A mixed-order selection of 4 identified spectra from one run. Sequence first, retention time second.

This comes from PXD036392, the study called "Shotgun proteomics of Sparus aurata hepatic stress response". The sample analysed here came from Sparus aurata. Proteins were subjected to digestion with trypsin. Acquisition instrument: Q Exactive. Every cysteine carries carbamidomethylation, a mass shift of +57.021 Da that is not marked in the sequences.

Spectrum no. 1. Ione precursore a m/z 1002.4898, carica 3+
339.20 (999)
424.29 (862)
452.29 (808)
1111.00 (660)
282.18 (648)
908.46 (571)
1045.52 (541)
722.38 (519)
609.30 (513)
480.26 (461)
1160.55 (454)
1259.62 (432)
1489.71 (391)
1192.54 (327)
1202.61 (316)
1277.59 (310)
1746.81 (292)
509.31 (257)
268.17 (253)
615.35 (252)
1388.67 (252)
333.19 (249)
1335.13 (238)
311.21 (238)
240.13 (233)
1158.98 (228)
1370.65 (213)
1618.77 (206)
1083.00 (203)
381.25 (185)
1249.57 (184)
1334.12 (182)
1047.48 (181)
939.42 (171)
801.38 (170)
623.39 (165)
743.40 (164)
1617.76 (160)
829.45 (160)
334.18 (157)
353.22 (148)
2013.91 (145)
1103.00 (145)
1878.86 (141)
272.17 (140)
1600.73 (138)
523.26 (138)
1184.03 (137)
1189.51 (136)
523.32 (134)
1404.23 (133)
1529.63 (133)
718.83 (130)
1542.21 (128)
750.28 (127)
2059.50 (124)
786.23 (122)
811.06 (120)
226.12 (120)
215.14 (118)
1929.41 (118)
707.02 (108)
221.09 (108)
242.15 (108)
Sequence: VAPALGLYGANTMEQTEVDHWLEFSAR (very high, 99%)
Assigned peaks:
221.09,int(YG)
240.13,int(APA)
242.15,int(ALG)
268.17,b3
282.18,int(PAL)
311.21,a4
333.19,y3
334.18,int(GLY)
339.20,b4
353.22,int(APAL)
424.29,a5
452.29,b5
480.26,y4
509.31,b6
523.26,y8^2
609.30,y5
615.35,int(PALGLY)
722.38,y6
908.46,y7
939.42,y15^2
1045.52,y8
1111.00,y19^2
1160.55,y9
1184.03,y20-17^2
1192.54,y20^2
1259.62,y10
1277.59,y22^2
1334.12,y23^2
1370.65,y11-18
1489.71,y12
1600.73,y13-17
Retention time: 142.2 min

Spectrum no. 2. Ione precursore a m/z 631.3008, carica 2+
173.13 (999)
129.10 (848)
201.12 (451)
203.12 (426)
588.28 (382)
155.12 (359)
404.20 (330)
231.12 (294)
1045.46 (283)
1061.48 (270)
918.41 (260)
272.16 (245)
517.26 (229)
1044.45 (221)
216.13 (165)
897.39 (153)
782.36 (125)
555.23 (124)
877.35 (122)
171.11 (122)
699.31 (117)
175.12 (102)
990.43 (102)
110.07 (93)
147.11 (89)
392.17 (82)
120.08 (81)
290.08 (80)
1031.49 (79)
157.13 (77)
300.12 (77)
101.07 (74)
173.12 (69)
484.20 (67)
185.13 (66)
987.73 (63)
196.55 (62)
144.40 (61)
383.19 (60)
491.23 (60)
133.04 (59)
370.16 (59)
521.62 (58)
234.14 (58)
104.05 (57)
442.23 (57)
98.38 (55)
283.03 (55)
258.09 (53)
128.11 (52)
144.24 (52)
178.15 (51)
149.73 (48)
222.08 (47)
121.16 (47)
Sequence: TVALCEPSPCK (very high, 99%)
Assigned peaks:
129.10,y1-18
133.04,imm C(cam)
147.11,y1
173.13,a2
201.12,b2
272.16,b3
404.20,y3
491.23,y4
588.28,y5
699.31,y6-18
877.35,y7
1044.45,y9-17
1045.46,y9-17 M+1
1061.48,y9
Retention time: 37.3 min

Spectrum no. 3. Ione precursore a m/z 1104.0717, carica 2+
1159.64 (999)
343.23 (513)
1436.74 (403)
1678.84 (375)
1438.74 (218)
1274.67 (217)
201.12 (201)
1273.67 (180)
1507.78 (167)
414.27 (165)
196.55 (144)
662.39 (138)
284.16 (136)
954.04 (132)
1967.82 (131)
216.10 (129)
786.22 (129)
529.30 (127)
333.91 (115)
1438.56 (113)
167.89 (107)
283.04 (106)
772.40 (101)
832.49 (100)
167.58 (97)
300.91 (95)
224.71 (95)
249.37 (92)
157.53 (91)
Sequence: VTTNIGNAYNPETGIFTAPVK (very high, 99%)
Assigned peaks:
201.12,b2
216.10,int(TN)
284.16,b3-18
343.23,y3
414.27,y4
529.30,b5
662.39,y6
832.49,y8
1159.64,y11
1273.67,y12
1274.67,y12 M+1
1436.74,y13
1507.78,y14
1678.84,y16
Retention time: 104.8 min

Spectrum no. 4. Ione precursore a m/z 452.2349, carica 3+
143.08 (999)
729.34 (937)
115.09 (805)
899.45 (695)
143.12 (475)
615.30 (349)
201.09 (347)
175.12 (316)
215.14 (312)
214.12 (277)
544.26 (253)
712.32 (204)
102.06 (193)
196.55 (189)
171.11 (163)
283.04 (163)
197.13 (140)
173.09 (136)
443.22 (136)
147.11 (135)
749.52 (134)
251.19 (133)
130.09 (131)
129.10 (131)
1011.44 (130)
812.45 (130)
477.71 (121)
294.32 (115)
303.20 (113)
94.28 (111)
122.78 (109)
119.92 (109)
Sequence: AAAEIGINATHMR (very high, 99%)
Assigned peaks:
102.06,imm E
115.09,a2
143.08,b2
143.12,int(IG-28)
171.11,int(IG)
173.09,int(AT)
175.12,y1
201.09,int(AE)
214.12,b3
443.22,y3
544.26,y4
615.30,y5
712.32,y6-17
729.34,y6
899.45,y8
Retention time: 38.1 min